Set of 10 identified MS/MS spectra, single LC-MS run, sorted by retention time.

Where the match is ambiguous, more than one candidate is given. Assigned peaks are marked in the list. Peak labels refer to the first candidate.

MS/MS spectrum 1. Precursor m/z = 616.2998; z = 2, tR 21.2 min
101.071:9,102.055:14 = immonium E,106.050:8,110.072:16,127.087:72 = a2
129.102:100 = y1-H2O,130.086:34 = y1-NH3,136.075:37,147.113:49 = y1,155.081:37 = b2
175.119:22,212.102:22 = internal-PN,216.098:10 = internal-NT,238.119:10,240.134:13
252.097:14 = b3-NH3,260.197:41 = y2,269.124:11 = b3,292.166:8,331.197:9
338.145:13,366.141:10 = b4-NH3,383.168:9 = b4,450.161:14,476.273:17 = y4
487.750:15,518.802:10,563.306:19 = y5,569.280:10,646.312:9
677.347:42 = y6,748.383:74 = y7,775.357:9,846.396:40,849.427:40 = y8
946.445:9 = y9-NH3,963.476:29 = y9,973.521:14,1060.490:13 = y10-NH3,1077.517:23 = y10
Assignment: GPNNTANSSEIK
Confidence: very high
Cleavages seen: 9 of 11
Taxon: Homo sapiens
Observed mass: 1230.585 Da

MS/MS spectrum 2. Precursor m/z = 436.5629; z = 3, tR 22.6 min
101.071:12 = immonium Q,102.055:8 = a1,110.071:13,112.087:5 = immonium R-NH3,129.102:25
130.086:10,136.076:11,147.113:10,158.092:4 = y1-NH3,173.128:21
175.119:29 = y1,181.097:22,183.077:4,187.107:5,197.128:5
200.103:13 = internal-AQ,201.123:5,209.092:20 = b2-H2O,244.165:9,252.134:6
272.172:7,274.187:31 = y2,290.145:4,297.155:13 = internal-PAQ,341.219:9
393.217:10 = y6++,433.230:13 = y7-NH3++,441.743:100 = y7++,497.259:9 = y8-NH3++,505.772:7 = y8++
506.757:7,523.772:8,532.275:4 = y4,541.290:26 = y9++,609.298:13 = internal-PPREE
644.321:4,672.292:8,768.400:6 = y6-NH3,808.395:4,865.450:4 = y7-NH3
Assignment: EPAQPPREEVR
Confidence: very high
Cleavages seen: 7 of 10
Taxon: Homo sapiens
Observed mass: 1306.667 Da

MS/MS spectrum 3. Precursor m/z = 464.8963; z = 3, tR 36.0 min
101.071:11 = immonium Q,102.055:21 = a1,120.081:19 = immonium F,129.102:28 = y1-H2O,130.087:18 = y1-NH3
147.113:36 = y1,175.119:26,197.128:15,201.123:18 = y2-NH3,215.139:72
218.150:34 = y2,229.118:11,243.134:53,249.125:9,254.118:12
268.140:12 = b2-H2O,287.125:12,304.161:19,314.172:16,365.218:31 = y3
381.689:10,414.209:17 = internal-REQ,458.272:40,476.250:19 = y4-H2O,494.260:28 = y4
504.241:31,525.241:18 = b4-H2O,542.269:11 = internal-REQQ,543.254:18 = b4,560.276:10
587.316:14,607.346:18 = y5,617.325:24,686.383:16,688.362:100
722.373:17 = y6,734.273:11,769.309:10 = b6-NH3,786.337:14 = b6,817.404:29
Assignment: EREQQDLEFAK
Confidence: very high
Cleavages seen: 7 of 10
Taxon: Homo sapiens
Observed mass: 1391.667 Da
Looks chimeric with: LEALAEER, 2+, precursor 465.75. Ions: y1 175.12, b2 243.13, y2 304.16, b3 314.17, y4 504.24, y5 617.33, y6 688.36, y7 817.40

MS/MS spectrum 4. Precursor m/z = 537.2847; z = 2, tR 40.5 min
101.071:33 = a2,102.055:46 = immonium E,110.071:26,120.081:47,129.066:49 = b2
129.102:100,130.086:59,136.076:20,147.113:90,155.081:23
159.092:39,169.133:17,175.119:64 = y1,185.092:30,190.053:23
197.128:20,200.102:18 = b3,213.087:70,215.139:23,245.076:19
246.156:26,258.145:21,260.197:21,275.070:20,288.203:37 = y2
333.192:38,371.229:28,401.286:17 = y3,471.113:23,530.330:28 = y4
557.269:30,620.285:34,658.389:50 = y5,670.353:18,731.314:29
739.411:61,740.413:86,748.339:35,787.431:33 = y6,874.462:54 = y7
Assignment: AGASEQELLR
Confidence: very high
Cleavages seen: 8 of 9
Taxon: Homo sapiens
Observed mass: 1072.555 Da

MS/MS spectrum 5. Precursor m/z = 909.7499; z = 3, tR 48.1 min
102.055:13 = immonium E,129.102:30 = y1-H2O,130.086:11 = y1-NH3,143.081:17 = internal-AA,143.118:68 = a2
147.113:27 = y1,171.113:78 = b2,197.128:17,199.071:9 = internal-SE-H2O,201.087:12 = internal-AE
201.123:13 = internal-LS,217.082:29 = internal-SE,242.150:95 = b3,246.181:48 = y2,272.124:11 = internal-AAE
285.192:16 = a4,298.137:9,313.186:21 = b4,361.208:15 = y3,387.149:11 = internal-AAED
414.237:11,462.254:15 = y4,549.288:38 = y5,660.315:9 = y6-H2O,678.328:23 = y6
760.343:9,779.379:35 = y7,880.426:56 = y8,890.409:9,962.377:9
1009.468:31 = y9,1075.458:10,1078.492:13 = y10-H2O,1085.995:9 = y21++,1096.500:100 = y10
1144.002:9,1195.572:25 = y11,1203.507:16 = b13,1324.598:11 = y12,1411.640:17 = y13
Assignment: GLAAEDSGGDSKDLSEVSETTESTDVK
Confidence: very high
Cleavages seen: 18 of 26
Taxon: Homo sapiens
Observed mass: 2726.228 Da

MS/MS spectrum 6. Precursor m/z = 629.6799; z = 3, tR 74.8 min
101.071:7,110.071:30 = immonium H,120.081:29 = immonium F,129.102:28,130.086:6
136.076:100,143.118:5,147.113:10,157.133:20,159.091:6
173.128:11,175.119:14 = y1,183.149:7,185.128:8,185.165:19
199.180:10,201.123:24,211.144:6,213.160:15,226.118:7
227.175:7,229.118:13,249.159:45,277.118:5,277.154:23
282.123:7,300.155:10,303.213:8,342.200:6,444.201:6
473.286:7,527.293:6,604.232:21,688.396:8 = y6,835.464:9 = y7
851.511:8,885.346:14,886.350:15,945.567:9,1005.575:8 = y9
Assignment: KAEVM[Oxidation]LGHGLFSLLAER
Confidence: high
Cleavages seen: 4 of 16
Taxon: Homo sapiens
Observed mass: 1886.018 Da

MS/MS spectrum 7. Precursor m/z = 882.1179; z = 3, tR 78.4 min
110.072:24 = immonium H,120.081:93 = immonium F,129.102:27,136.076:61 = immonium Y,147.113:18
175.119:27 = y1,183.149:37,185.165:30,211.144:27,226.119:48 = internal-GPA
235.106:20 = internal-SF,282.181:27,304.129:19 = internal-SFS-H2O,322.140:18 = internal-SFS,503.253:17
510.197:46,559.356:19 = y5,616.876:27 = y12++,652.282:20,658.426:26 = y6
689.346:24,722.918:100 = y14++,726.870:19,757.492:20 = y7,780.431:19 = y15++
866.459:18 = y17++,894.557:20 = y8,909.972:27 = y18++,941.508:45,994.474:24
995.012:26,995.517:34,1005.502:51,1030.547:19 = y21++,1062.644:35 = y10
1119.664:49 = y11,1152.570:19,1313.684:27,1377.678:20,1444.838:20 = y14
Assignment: VSFSYAGLSGDDPDLGPAHVVTVIAR as its M+1 isotope
Confidence: high
Cleavages seen: 13 of 25
Observed mass: 2643.332 Da (M+1 peak)

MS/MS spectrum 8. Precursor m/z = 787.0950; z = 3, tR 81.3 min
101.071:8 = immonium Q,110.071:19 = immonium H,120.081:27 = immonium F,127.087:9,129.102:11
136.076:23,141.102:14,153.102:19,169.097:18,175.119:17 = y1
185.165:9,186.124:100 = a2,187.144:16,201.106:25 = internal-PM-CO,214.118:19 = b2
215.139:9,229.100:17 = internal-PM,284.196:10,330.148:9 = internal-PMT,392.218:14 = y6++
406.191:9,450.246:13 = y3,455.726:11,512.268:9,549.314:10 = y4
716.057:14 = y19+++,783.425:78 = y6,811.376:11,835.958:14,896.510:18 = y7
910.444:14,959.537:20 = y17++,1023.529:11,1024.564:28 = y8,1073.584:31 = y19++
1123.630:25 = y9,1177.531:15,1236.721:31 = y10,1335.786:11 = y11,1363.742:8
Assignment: NVPMTGSISHVLVQLPHVFQR
Confidence: very high
Cleavages seen: 11 of 20
Taxon: Homo sapiens
Observed mass: 2358.263 Da

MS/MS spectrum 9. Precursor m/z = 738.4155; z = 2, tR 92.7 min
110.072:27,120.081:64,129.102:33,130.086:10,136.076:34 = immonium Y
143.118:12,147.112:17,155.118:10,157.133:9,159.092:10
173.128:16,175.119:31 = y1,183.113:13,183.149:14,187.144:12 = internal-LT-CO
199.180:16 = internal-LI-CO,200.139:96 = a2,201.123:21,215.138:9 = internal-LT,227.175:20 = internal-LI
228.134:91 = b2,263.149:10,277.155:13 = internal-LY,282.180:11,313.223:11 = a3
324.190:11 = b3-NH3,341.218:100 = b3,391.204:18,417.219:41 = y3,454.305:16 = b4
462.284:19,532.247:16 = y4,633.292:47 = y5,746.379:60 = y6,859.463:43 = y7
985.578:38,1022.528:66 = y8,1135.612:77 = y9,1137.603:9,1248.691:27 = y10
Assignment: NLILYLLTDQNR
Confidence: very high
Cleavages seen: 9 of 11
Taxon: Homo sapiens
Observed mass: 1474.816 Da

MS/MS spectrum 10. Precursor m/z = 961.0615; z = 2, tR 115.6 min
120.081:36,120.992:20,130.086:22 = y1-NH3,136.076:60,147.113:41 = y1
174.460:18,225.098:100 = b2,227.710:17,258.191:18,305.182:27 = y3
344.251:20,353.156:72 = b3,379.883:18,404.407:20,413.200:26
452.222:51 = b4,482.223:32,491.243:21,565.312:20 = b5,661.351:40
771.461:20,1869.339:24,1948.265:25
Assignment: SHQVLAQLLDTLLAIGTK
Confidence: high
Cleavages seen: 6 of 17
Taxon: Homo sapiens
Observed mass: 1920.108 Da

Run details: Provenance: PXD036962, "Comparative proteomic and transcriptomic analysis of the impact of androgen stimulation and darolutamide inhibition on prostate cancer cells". The sample material stems from Homo sapiens. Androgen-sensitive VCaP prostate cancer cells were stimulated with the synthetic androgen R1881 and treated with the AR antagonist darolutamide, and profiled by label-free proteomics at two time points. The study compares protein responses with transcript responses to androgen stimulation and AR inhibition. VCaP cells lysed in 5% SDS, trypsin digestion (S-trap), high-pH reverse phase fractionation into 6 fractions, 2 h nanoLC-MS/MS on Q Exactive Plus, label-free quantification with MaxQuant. Sample conditions: strain: VCaP; material: prostate cancer cell line. Proteins were cut into peptides with trypsin. The instrument in this experiment was Q Exactive Plus; ions were fragmented by HCD.